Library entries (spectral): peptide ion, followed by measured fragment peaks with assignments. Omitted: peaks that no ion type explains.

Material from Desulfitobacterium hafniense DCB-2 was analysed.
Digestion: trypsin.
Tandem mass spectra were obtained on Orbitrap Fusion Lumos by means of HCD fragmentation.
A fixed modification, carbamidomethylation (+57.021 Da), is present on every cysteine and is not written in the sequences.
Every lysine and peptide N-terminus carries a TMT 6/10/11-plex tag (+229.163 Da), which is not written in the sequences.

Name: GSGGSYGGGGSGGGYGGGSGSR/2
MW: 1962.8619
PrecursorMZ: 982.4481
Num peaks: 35
136.077 10 Imm-Y
158.094 12 y1-NH3
175.121 19 y1
230.172 100 whole tag
245.127 6 y2-NH3
259.106 8 int GGGS
262.153 5 y2
302.149 5 y3-NH3
319.176 7 y3
335.138 4 int YGGG
406.208 5 y4
463.228 6 y5
503.224 7 y6-NH3
560.247 7 y7-NH3
577.274 6 y7
767.394 11 a7
780.333 6 y9-NH3
795.392 11 b7
852.411 10 b8
909.436 8 b9
911.403 14 y11
938.463 5 a10
966.457 13 b10
973.440 21 precursor-H2O++
998.439 9 y12
1025.493 9 a11
1053.489 10 b11
1055.457 11 y13
1112.480 11 y14
1167.532 11 b13
1169.504 17 y15
1196.561 5 a14
1224.553 15 b14
1359.624 12 a15
1387.620 5 b15
Confidence in the match: 85%
Close rivals: GSGGYSGGGGSGGGYGGGSGSR, probability 15%